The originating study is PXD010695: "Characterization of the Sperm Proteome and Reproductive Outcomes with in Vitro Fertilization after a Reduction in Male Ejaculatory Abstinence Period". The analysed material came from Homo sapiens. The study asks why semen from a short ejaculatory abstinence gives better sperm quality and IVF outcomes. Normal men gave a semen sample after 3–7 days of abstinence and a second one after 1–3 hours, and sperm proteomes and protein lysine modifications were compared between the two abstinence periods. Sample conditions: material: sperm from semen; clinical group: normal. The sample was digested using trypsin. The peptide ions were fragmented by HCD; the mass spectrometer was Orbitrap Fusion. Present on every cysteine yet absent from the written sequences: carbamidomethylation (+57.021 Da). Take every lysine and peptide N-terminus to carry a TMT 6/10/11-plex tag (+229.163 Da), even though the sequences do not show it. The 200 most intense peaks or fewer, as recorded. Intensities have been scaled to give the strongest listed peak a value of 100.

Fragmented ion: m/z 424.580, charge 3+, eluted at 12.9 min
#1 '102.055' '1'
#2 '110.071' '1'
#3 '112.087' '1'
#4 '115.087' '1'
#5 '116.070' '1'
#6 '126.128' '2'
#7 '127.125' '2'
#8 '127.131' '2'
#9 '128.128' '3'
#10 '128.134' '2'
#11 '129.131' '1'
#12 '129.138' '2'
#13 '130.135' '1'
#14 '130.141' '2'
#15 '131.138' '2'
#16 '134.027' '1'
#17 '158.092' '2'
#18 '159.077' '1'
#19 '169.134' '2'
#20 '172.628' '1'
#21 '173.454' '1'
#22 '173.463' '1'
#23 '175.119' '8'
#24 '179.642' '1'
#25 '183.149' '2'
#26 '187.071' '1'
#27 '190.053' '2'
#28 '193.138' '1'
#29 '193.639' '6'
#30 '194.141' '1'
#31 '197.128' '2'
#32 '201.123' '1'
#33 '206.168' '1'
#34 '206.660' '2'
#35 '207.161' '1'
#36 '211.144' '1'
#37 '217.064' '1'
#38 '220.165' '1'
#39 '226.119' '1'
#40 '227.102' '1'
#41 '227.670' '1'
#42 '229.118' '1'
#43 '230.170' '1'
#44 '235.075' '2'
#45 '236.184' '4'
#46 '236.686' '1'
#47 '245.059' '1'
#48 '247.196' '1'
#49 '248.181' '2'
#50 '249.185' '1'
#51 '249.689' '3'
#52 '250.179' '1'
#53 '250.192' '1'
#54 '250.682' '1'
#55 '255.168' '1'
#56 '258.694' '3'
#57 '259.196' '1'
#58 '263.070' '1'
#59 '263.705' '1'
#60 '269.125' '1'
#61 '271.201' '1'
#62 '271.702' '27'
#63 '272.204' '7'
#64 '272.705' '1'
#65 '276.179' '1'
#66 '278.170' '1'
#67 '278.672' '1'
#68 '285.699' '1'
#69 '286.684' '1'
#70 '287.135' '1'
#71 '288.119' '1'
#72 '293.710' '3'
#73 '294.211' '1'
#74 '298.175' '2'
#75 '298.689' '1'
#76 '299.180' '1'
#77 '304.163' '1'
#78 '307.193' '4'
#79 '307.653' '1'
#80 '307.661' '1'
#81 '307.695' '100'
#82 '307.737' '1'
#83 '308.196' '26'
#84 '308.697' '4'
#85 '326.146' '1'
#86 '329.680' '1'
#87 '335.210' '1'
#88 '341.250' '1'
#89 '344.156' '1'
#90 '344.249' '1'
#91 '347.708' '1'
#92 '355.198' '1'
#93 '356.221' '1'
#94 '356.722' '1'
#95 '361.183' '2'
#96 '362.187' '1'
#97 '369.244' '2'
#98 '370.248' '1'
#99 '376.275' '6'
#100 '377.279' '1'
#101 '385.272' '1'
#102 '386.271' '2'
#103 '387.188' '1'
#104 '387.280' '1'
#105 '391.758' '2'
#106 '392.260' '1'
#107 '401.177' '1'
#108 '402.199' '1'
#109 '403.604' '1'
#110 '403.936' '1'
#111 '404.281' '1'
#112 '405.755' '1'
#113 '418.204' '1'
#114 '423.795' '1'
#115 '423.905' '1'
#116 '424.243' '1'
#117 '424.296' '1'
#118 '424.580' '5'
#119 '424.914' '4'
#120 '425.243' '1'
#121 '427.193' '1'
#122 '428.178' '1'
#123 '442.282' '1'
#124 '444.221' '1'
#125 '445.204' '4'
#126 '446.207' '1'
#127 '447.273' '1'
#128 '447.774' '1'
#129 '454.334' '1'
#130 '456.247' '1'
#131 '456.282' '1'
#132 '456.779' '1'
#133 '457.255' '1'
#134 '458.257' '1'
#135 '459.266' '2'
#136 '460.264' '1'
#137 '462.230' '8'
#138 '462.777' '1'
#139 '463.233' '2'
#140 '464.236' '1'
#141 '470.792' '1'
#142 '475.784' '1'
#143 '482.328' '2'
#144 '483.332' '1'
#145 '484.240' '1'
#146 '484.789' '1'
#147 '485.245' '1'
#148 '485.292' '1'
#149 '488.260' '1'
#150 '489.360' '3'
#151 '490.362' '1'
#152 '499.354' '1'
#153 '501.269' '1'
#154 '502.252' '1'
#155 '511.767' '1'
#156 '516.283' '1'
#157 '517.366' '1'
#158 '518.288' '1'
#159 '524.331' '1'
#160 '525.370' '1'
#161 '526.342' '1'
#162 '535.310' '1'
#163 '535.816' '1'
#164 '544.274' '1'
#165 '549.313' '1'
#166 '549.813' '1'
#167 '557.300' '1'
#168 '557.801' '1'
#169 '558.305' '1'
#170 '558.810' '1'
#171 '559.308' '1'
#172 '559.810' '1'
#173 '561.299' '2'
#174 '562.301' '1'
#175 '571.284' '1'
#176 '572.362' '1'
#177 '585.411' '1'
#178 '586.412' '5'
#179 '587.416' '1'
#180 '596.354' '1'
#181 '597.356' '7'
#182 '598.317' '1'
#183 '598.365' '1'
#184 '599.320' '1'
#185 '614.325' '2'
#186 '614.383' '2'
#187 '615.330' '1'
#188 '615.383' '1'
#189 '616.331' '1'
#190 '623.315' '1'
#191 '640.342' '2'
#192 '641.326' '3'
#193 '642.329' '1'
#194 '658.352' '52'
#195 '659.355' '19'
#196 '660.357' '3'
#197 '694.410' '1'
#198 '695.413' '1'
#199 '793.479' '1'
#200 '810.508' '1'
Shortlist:
#1 RIDPVTGER (99%)
Modified residues: only the fixed ones | Elemental formula: C51[13C]4H95N16[15N]O17 | Share of listed intensity explained: 69% | Observed mass: 1270.718 Da | Order not fixed by the main ion series: none
Assigned peaks: Imm-E (102.06) | Imm-R-NH3 (112.09) | reporter ion (126.13) | reporter ion (127.13) | reporter ion (127.13) | reporter ion (128.13) | reporter ion (128.13) | reporter ion (129.13) | reporter ion (129.14) | reporter ion (130.14) | reporter ion (130.14) | reporter ion (131.14) | y1-NH3 (158.09) | int TG (159.08) | int PV-CO (169.13) | y1 (175.12) | int GE (187.07) | b1++ (193.64) | b1++ M+1 (194.14) | int PV (197.13) | int VT (201.12) | int ID (229.12) | intact tag (230.17) | b2++ (250.18) | b2++ M+1 (250.68) | y2-NH3 (287.14) | int TGE (288.12) | int PVT (298.18) | b3-H2O++ (298.69) | int PVT M+1 (299.18) | y2 (304.16) | b3++ (307.70) | b3++ M+1 (308.20) | b3++ M+2 (308.70) | y6++ (329.68) | y3-NH3 (344.16) | b4-NH3++ (347.71) | int PVTG (355.20) | b4++ (356.22) | b4++ M+1 (356.72) | y3 (361.18) | y3 M+1 (362.19) | b1 (386.27) | int VTGE (387.19) | b5++ (405.76) | precursor+++ (424.58) | precursor+++ M+1 (424.91) | y4-H2O (444.22) | y4-NH3 (445.20) | y4-NH3 M+1 (446.21) | b6-H2O++ (447.27) | b6-H2O++ M+1 (447.77) | b6++ (456.28) | b6++ M+1 (456.78) | y4 (462.23) | y4 M+1 (463.23) | y4 M+2 (464.24) | b7-H2O++ (475.78) | b2-NH3 (482.33) | b2-NH3 M+1 (483.33) | int PVTGE (484.24) | b7++ (484.79) | int PVTGE M+1 (485.25) | b7++ M+1 (485.29) | b2 (499.35) | y5-NH3 (544.27) | b8++ (549.31) | b8++ M+1 (549.81) | y5 (561.30) | y5 M+1 (562.30) | b3-NH3 (597.36) | b3 (614.38) | b3 M+1 (615.38) | y6-H2O (640.34) | y6-NH3 (641.33) | y6-NH3 M+1 (642.33) | y6 (658.35) | y6 M+1 (659.36) | y6 M+2 (660.36) | b4-NH3 (694.41) | b4-NH3 M+1 (695.41) | b5-NH3 (793.48) | b5 (810.51)